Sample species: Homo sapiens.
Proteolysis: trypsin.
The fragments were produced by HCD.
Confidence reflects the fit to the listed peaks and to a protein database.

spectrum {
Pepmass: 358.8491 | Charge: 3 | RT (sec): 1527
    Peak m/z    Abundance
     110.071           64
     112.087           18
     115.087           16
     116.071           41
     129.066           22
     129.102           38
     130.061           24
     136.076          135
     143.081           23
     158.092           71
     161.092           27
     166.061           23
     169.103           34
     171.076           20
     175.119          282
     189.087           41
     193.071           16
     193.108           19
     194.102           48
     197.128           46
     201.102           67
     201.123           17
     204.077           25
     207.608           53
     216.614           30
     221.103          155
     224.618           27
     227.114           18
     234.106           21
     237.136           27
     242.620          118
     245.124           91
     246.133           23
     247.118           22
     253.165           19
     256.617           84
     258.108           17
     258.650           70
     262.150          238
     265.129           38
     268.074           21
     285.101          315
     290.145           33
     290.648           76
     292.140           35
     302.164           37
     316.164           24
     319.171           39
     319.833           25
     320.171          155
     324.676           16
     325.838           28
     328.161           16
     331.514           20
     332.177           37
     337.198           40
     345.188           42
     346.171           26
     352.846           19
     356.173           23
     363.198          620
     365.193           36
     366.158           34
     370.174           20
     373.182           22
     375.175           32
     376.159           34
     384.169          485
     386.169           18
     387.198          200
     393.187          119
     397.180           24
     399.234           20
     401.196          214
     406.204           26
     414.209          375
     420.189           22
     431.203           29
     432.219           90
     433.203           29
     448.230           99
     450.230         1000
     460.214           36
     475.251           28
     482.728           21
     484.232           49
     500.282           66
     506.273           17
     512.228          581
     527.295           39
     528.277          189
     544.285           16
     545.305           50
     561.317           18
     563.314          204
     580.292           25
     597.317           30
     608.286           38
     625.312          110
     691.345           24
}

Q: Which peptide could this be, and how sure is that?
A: M(ox)HVQLSTSR, 0.99

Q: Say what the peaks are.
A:
175.12: y1
262.15: y2
363.20: y3
450.23: y4
563.31: y5
285.10: b2
384.17: b3
512.23: b4
256.62: b4^2
625.31: b5
158.09: y1-17
245.12: y2-17
345.19: y3-18
346.17: y3-17
432.22: y4-18
433.20: y4-17
216.61: y4-18^2
545.31: y5-18
221.10: b2-64
320.17: b3-64
366.16: b3-18
448.23: b4-64
561.32: b5-64
608.29: b5-17
356.17: a3
484.23: a4
597.32: a5
352.85: precursor-18^3
161.09: ST-28 internal
171.08: ST-18 internal
189.09: ST internal
201.12: LS internal
237.14: HV internal
365.19: HVQ internal
110.07: H immonium
112.09: R-17 immonium